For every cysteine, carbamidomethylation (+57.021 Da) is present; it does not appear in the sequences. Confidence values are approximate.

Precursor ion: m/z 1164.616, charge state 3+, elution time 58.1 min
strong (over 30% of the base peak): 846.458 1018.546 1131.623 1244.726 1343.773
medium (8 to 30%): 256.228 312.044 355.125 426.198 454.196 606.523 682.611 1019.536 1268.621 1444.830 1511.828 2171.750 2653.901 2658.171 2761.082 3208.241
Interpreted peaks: 846.458: y8; 1018.546: y10; 1131.623: y11; 1244.726: y12; 1343.773: y13; 1444.830: y14; 355.125: b4-NH3; 454.196: b5-NH3
Top candidate: QADGVFKLVTNEETHYSKTVIITAGNGAFKPR, probability 60%; else anything else, probability 40%

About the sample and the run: Experimental condition: organism: Bacillus sp. Cleaved with trypsin.